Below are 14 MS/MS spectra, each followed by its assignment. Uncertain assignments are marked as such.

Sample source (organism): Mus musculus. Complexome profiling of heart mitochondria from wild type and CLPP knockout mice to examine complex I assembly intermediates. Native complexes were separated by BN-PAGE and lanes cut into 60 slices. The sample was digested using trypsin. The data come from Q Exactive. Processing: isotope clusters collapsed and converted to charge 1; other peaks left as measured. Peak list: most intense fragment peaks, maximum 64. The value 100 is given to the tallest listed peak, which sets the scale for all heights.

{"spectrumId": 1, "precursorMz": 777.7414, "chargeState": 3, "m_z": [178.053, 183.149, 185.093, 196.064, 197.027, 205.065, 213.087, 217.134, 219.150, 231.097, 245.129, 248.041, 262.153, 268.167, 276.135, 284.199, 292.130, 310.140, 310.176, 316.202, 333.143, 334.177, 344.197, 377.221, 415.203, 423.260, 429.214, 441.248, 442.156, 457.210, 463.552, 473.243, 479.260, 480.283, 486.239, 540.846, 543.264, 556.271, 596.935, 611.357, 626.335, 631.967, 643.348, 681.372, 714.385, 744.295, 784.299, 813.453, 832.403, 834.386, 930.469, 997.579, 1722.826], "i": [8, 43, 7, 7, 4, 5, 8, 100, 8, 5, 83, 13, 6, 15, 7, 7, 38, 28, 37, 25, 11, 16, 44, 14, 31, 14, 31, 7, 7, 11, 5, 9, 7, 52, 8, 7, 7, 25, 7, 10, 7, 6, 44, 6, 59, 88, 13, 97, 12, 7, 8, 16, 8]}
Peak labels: y2+ +YK at 310.176 | y3+ +L at 423.260 | y4+ +G at 480.283 | y5+ +Y at 643.348 | y6+ +A at 714.385 | y7+ +V at 813.453 | y9+ +AI at 997.579 | b2+ +ET at 231.097 | b2-H2O+ at 213.087 | b3-H2O+ at 310.140 | b4-H2O+ at 457.210 | b5-H2O+ at 556.271 | internal-PIG at 268.167 | internal-AGF at 276.135 | internal-AIV at 284.199 | internal-AYG at 292.130 | internal-VAY at 334.177 | internal-PFV at 344.197 | internal-PIGM[+15.9949] at 415.203 | internal-PFVP at 441.248 | internal-PIGM[+15.9949]A at 486.239 | internal-PIGM[+15.9949]AG at 543.264 | internal-PFVPIG at 611.357
Rank 1: ETPFVPIGM[+15.9949]AGFAAIVAYGLYK
Confidence: fairly confident
Modifications: oxidation on M9
Theoretical neutral mass: 2330.2021 Da
Mass error: +0.1 ppm

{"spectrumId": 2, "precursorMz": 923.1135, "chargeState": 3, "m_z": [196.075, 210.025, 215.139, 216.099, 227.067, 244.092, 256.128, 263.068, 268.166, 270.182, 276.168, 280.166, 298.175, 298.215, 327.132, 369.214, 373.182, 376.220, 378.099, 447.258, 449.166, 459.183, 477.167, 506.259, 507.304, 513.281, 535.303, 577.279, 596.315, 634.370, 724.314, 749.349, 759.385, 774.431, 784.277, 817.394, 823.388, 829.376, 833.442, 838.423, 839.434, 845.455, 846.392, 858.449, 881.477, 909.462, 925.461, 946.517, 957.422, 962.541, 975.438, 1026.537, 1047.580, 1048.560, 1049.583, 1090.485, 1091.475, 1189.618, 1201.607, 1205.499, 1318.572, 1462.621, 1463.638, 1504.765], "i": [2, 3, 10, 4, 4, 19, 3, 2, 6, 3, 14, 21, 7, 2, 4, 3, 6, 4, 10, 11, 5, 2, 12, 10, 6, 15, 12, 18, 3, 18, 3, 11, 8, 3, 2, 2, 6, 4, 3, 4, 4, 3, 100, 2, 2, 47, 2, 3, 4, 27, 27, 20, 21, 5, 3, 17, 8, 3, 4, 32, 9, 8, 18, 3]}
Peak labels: y2+ +TR at 276.168 | y4+ +TE at 506.259 | y7+ +GGE at 749.349 | y8+ +P at 846.392 | y9+ +E at 975.438 | y10+ +D at 1090.485 | y11+ +D at 1205.499 | y12+ +L at 1318.572 | y14+ +GS at 1462.621 | b5+ at 535.303 | b6+ +V at 634.370 | b8+ +GM[+15.9949] at 838.423 | b9+ +A at 909.462 | b17++ at 839.434 | y8-NH3+ at 829.376 | y9-H2O+ at 957.422 | b8-CH4SO+ at 774.431 | b12-NH3+ at 1189.618 | a5+ at 507.304 | internal-GGE at 244.092 | internal-PLS-H2O at 280.166 | internal-PLS at 298.175 | internal-APLS at 369.214
Rank 1: LGQHVVGM[+15.9949]APLSVGSLDDEPGGETETR
Confidence: confident
Modifications: oxidation on M8
Theoretical neutral mass: 2766.3130 Da
Mass error: +2.0 ppm

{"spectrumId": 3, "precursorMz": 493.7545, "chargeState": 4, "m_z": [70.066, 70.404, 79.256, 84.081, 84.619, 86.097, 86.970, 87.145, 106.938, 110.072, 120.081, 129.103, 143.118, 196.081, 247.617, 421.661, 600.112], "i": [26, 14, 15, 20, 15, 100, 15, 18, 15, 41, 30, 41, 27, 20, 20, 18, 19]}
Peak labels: b2++ +KK at 129.103 | imm. K-NH3 at 84.081 | imm. L/I at 86.097 | imm. H at 110.072 | imm. F at 120.081
Rank 1: KKFQTNYASTTHLM[+15.9949]TGK
Confidence: tentative

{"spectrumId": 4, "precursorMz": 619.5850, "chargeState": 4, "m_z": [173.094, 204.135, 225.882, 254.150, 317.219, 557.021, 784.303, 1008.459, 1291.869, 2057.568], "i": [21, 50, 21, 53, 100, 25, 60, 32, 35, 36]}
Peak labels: y2+ +GK at 204.135 | y3+ +L at 317.219 | b2+ +AT at 173.094 | b3-H2O+ at 254.150
Rank 1: ATVEHQENRPSLTPVEATVVLGK
Confidence: tentative

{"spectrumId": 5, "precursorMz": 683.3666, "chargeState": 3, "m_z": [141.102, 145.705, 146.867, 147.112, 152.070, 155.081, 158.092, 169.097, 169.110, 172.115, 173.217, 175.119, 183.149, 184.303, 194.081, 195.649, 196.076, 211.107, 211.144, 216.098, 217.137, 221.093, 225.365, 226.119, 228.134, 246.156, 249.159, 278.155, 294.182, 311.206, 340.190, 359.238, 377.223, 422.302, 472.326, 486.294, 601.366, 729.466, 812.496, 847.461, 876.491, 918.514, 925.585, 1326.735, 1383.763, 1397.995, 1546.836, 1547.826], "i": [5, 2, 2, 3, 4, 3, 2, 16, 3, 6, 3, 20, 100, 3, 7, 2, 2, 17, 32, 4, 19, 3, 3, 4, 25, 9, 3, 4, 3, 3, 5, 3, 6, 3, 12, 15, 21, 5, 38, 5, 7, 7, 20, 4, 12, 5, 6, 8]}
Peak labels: y1+ +R at 175.119 | y2+ +A at 246.156 | y3+ +I at 359.238 | y4+ +L at 472.326 | y5+ +E at 601.366 | y6+ +K at 729.466 | y7+ +M[+15.9949] at 876.491 | b2+ +VQ at 228.134 | y1-NH3+ at 158.092 | y7-CH4SO+ at 812.496 | y8-CH4SO+ at 925.585 | y8-H2O++ at 486.294 | y12-CH4SO+ at 1326.735 | y13-CH4SO+ at 1383.763 | b2-NH3+ at 211.107 | internal-GGT at 216.098
Rank 1: VQPIYGGTNEIM[+15.9949]KELIAR
Confidence: fairly confident
Modifications: oxidation on M12
Theoretical neutral mass: 2047.0772 Da
Mass error: +0.4 ppm

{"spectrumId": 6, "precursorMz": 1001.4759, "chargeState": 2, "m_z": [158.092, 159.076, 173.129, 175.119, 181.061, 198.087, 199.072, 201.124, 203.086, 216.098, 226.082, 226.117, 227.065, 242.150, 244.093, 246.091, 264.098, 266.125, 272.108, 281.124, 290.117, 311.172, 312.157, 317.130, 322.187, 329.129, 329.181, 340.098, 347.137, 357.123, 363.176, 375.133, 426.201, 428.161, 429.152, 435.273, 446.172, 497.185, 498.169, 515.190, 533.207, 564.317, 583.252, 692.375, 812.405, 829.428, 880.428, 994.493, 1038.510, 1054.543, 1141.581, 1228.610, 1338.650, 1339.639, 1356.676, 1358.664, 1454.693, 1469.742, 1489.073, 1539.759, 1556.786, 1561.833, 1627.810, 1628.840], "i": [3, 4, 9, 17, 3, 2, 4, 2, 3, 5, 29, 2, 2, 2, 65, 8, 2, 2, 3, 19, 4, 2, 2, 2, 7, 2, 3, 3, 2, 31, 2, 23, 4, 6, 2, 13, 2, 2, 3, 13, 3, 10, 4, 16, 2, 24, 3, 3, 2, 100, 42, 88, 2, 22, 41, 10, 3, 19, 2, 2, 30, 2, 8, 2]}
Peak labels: y1+ +R at 175.119 | y2+ +F at 322.187 | y3+ +L at 435.273 | y4+ +E at 564.317 | y5+ +Q at 692.375 | y6+ +H at 829.428 | y8+ +PQ at 1054.543 | y9+ +S at 1141.581 | y10+ +S at 1228.610 | y11+ +Q at 1356.676 | y12+ +L at 1469.742 | y13+ +S at 1556.786 | y14+ +A at 1627.810 | b2+ +EN at 244.093 | b3+ +M at 375.133 | b4+ +A at 446.172 | b5+ +S at 533.207 | y1-NH3+ at 158.092 | y6-NH3+ at 812.405 | y11-H2O+ at 1338.650 | y11-NH3+ at 1339.639 | y13-NH3+ at 1539.759 | b2-H2O+ at 226.082 | b2-NH3+ at 227.065 | b3-H2O+ at 357.123 | b4-H2O+ at 428.161 | b4-NH3+ at 429.152 | b5-H2O+ at 515.190 | a2+ at 216.098 | a3+ at 347.137 | internal-AS at 159.076 | internal-SL-CO at 173.129 | internal-SL at 201.124 | internal-MA at 203.086 | internal-PQ at 226.117 | internal-LQ at 242.150 | internal-NM at 246.091 | internal-QH at 266.125 | internal-MAS-H2O at 272.108 | internal-MAS at 290.117 | internal-SLQ-H2O at 311.172 | internal-NMA at 317.130 | internal-SLQ at 329.181 | internal-PQH at 363.176
Rank 1: ENMASLQSSPQHQELFR
Confidence: confident
Modifications: none
Theoretical neutral mass: 2000.9374 Da
Mass error: -0.1 ppm

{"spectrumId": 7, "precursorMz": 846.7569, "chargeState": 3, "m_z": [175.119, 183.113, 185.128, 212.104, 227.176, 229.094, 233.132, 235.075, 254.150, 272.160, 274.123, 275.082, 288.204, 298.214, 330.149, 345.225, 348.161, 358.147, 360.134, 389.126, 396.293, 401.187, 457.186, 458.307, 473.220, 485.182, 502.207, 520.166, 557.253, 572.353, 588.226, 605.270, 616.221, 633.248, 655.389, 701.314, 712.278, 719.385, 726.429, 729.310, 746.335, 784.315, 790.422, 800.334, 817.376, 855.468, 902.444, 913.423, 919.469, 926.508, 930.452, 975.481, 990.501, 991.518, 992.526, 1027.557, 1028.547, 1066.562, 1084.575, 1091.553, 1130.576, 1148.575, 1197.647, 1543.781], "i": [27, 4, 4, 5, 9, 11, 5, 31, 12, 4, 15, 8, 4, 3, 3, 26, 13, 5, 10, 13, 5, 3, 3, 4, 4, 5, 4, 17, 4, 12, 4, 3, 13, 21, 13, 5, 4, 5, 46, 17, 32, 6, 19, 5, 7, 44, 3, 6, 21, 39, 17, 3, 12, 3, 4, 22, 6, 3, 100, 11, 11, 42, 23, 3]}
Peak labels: y1+ +R at 175.119 | y2+ +I at 288.204 | y3+ +G at 345.225 | y4+ +L at 458.307 | y5+ +N at 572.353 | y6+ +M[+15.9949] at 719.385 | y7+ +A at 790.422 | y8+ +E at 919.469 | y9+ +A at 990.501 | y10+ +T at 1091.553 | y11+ +G at 1148.575 | b2+ +IC[+57.0215] at 274.123 | b4+ +NN at 502.207 | b5+ +M at 633.248 | b6+ +L at 746.335 | b8+ +LA at 930.452 | b10+ +IS at 1130.576 | y6-CH4SO+ at 655.389 | y7-CH4SO+ at 726.429 | y8-CH4SO+ at 855.468 | y8-NH3+ at 902.444 | y9-CH4SO+ at 926.508 | y10-CH4SO+ at 1027.557 | y11-CH4SO+ at 1084.575 | b4-NH3+ at 485.182 | b5-NH3+ at 616.221 | b6-NH3+ at 729.310 | b8-NH3+ at 913.423 | internal-AIS-H2O at 254.150 | internal-AIS at 272.160 | internal-LLA at 298.214 | internal-ISM[+15.9949]-H2O at 330.149 | internal-ISM[+15.9949] at 348.161 | internal-NNM at 360.134 | internal-C[+57.0215]NN at 389.126 | internal-NNML at 473.220 | internal-C[+57.0215]NNM at 520.166
Rank 1: IC[+57.0215]NNMLLAISM[+15.9949]IGTAEAM[+15.9949]NLGIR
Confidence: confident
Modifications: carbamidomethylation on C2, oxidation on M11 and oxidation on M18
Theoretical neutral mass: 2537.2474 Da
Mass error: +0.6 ppm

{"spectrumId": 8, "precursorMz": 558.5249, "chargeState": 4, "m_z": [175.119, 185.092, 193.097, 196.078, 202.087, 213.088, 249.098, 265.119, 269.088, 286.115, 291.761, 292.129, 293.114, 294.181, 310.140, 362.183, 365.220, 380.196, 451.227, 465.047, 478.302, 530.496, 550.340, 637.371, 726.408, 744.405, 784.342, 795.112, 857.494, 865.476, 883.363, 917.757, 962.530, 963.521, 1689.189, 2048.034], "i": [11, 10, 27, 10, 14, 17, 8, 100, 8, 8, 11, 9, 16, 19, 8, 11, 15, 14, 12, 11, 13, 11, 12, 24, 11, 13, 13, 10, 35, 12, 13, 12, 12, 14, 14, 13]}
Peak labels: y2+ +FK at 294.181 | y3+ +A at 365.220 | y4+ +L at 478.302 | y6+ +EH at 744.405 | y7+ +L at 857.494 | b2+ +YE at 293.114 | a2+ at 265.119 | internal-NNG at 286.115 | internal-AGY at 292.129 | internal-LEH-H2O at 362.183 | internal-LEH at 380.196 | internal-EHLA at 451.227
Rank 1: YETEKNNGAGYFLEHLAFK
Confidence: fairly confident
Modifications: none
Theoretical neutral mass: 2230.0695 Da
Mass error: +0.5 ppm

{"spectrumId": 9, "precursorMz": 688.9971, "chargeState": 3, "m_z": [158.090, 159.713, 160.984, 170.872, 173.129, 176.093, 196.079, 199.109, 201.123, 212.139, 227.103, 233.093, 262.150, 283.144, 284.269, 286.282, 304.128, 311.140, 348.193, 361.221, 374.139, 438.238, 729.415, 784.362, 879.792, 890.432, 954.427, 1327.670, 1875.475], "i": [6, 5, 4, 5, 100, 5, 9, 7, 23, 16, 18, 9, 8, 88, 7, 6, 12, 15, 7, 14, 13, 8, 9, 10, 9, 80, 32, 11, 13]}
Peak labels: y2+ +SR at 262.150 | y3+ +V at 361.221 | y8+ at 954.427 | b2+ +SI at 201.123 | b3+ +F at 348.193 | y1-NH3+ at 158.090 | y8-CH4SO+ at 890.432 | a2+ at 173.129 | internal-PEM[+15.9949] at 374.139
Rank 1: SIFYVPEM[+15.9949]KPSM[+15.9949]FDVSR
Confidence: fairly confident
Modifications: oxidation on M8 and oxidation on M12
Theoretical neutral mass: 2063.9696 Da
Mass error: -0.1 ppm

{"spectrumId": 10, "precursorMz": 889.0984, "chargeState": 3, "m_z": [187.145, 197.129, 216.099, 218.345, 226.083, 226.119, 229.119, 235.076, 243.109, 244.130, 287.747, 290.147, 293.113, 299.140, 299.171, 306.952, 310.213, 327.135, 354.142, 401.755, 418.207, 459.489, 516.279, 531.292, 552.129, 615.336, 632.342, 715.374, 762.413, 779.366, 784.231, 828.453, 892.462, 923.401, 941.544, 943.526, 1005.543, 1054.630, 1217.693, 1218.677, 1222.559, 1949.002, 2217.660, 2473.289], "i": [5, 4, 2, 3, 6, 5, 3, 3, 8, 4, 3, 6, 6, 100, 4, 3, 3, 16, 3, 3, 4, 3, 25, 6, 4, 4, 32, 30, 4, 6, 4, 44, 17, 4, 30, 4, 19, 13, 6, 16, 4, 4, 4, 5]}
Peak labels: y2+ +DR at 290.147 | y3+ +Q at 418.207 | y4+ +L at 531.292 | y5+ +T at 632.342 | y6+ +M[+15.9949] at 779.366 | y7+ +L at 892.462 | y8+ +I at 1005.543 | b2+ +YY at 327.135 | y6-CH4SO+ at 715.374 | y8-CH4SO+ at 941.544 | y9-CH4SO+ at 1054.630 | y10-CH4SO+ at 1217.693 | a2+ at 299.140 | internal-QS at 216.099 | internal-DL at 229.119 | internal-NQ at 243.109 | internal-DK at 244.130 | internal-YE at 293.113
Rank 1: YYENQQSDLDKYIILM[+15.9949]TLQDR
Confidence: fairly confident
Modifications: oxidation on M16
Theoretical neutral mass: 2664.2741 Da
Mass error: -0.3 ppm

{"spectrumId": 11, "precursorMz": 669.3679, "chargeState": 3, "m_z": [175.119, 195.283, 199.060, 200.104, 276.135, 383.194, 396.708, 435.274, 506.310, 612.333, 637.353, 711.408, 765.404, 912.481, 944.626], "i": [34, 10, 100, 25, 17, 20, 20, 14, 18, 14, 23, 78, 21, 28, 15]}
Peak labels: y1+ +R at 175.119 | y3+ +FL at 435.274 | y4+ +A at 506.310 | y5+ +M at 637.353 | y6+ +Q at 765.404 | y7+ +F at 912.481 | b6+ at 612.333 | b7+ +V at 711.408 | internal-AQ at 200.104 | internal-FQ at 276.135 | internal-PDAV at 383.194
Rank 1: KLSPDAVAQLAFQMAFLR
Confidence: fairly confident
Modifications: none
Theoretical neutral mass: 2005.0819 Da
Mass error: -0.0 ppm

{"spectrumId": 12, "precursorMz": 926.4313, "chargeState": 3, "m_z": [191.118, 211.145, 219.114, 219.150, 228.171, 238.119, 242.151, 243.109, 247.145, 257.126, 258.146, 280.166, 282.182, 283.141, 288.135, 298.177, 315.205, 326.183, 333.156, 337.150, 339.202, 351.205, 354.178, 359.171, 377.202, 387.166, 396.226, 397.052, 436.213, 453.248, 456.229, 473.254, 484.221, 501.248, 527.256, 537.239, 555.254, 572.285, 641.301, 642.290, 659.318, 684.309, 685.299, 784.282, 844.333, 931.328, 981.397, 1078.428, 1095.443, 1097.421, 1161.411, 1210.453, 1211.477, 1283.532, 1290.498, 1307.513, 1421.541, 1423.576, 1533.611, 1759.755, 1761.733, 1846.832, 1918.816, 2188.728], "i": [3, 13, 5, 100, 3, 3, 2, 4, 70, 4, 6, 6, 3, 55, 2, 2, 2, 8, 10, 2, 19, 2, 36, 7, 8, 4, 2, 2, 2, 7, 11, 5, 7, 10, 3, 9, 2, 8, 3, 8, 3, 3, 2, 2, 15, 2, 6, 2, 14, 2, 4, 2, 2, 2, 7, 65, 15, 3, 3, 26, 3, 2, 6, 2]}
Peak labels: y3+ +TEK at 377.202 | y4+ +C[+57.0215] at 537.239 | y5+ +F at 684.309 | y6+ +C[+57.0215] at 844.333 | y7+ +H at 981.397 | y8+ +N at 1095.443 | y9+ +D at 1210.453 | y10+ +P at 1307.513 | y11+ +N at 1421.541 | y14+ +PLQ at 1759.755 | b2+ +FV at 247.145 | y2-H2O+ at 258.146 | y8-NH3+ at 1078.428 | y10-NH3+ at 1290.498 | a2+ at 219.150 | internal-AF-CO at 191.118 | internal-LP at 211.145 | internal-AF at 219.114 | internal-LQ at 242.151 | internal-QN at 243.109 | internal-ANA at 257.126 | internal-SPL-H2O at 280.166 | internal-LPA at 282.182 | internal-PAN at 283.141 | internal-SPL at 298.177 | internal-NAF at 333.156 | internal-PLQ at 339.202 | internal-PANA at 354.178 | internal-LPAN at 396.226 | internal-PLQN at 453.248 | internal-PANAF at 501.248 | internal-PANAFA at 572.285
Rank 1: FVLPANAFASPLQNPDNHC[+57.0215]FC[+57.0215]TEK
Confidence: fairly confident
Modifications: carbamidomethylation on C19 and carbamidomethylation on C21
Theoretical neutral mass: 2776.2738 Da
Mass error: -0.6 ppm

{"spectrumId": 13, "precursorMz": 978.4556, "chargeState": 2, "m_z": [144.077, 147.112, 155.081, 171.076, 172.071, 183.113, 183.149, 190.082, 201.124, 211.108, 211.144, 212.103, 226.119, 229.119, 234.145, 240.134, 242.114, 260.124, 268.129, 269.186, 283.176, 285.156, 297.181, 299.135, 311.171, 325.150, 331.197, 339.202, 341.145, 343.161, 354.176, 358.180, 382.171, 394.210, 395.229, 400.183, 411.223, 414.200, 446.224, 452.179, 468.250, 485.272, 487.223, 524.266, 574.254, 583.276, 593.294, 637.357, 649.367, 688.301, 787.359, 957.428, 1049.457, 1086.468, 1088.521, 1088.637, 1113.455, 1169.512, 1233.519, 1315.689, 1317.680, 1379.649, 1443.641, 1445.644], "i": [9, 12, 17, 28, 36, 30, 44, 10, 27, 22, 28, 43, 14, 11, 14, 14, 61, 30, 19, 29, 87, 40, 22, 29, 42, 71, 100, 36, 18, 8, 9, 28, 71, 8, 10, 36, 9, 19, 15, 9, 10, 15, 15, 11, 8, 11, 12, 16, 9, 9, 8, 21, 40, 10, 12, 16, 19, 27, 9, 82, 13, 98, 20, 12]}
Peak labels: y1+ +K at 147.112 | y2+ +S at 234.145 | y3+ +P at 331.197 | y4+ +D at 446.224 | y5+ +F at 593.294 | y8+ +SNY at 957.428 | y9+ +E at 1086.468 | y10+ +M[+15.9949] at 1233.519 | y12+ +PI at 1443.641 | b2+ +EV at 229.119 | b3+ +N at 343.161 | b4+ +G at 400.183 | y10-CH4SO+ at 1169.512 | y12-CH4SO+ at 1379.649 | b2-H2O+ at 211.108 | b3-H2O+ at 325.150 | b4-H2O+ at 382.171 | a2+ at 201.124 | internal-NGL at 285.156 | internal-PIM[+15.9949] at 358.180 | internal-PIM[+15.9949]E at 487.223 | internal-PIM[+15.9949]ES at 574.254 | internal-PIM[+15.9949]ESN at 688.301
Rank 1: EVNGLPIM[+15.9949]ESNYFDPSK
Confidence: confident
Modifications: oxidation on M8
Theoretical neutral mass: 1954.8982 Da
Mass error: -0.8 ppm

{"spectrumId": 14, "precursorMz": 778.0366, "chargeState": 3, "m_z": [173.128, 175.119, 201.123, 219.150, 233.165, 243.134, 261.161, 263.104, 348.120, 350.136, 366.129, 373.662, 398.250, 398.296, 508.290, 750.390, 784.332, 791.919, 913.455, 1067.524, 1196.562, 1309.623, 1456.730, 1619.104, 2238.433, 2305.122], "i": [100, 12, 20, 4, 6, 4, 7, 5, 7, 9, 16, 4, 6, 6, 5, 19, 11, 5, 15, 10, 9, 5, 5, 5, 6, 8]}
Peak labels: y1+ +R at 175.119 | y4+ +GYI at 508.290 | y6+ +NQ at 750.390 | y7+ +Y at 913.455 | b2+ +SI at 201.123 | y9-CH4SO+ at 1067.524 | y12-CH4SO+ at 1456.730 | a2+ at 173.128 | internal-FL-CO at 233.165 | internal-LE at 243.134 | internal-FL at 261.161 | internal-DF at 263.104 | internal-EAM[+15.9949] at 348.120 | internal-SDF at 350.136 | internal-YSD at 366.129
Rank 1: SIYSDFVFLEAM[+15.9949]YNQGYIR
Confidence: fairly confident
Modifications: oxidation on M12
Theoretical neutral mass: 2331.0882 Da
Mass error: -0.1 ppm